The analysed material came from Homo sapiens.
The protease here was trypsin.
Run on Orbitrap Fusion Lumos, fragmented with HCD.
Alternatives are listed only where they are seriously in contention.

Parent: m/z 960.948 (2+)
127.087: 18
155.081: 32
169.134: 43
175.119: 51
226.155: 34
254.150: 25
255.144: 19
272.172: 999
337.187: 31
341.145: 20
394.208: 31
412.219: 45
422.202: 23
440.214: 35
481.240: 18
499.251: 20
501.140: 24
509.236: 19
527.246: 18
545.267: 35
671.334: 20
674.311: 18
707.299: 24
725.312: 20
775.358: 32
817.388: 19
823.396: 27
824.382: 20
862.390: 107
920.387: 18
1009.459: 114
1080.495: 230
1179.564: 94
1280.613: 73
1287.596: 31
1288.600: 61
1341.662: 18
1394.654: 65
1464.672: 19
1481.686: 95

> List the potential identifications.
GEGPVSNTVAFSTESADPR
Estimated confidence: 99%
Next best: none close

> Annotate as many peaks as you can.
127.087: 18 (int. GP-CO)
155.081: 32 (int. GP)
169.134: 43 (unassigned)
175.119: 51 (y1)
226.155: 34 (unassigned)
254.150: 25 (int. GPV)
255.144: 19 (y2-NH3)
272.172: 999 (y2)
337.187: 31 (unassigned)
341.145: 20 (b4)
394.208: 31 (unassigned)
412.219: 45 (a5)
422.202: 23 (b5-H2O)
440.214: 35 (b5)
481.240: 18 (unassigned)
499.251: 20 (a6)
501.140: 24 (unassigned)
509.236: 19 (b6-H2O)
527.246: 18 (b6)
545.267: 35 (y5)
671.334: 20 (unassigned)
674.311: 18 (y6)
707.299: 24 (unassigned)
725.312: 20 (b8-NH3)
775.358: 32 (y7)
817.388: 19 (unassigned)
823.396: 27 (b9-H2O)
824.382: 20 (b9-NH3)
862.390: 107 (y8)
920.387: 18 (unassigned)
1009.459: 114 (y9)
1080.495: 230 (y10)
1179.564: 94 (y11)
1280.613: 73 (y12)
1287.596: 31 (unassigned)
1288.600: 61 (unassigned)
1341.662: 18 (unassigned)
1394.654: 65 (y13)
1464.672: 19 (y14-NH3)
1481.686: 95 (y14)

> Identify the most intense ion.
The signal at m/z 272.172 is annotated y2: the last 2 residues (PR), charge 1+.

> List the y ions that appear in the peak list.
y1, y2, y5, y6, y7, y8, y9, y10, y11, y12, y13 and y14.

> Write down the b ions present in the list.
b4, b5 and b6.

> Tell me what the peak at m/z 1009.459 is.
The peak at m/z 1009.459 belongs to y9, i.e. the last 9 residues (FSTESADPR), charge 1+.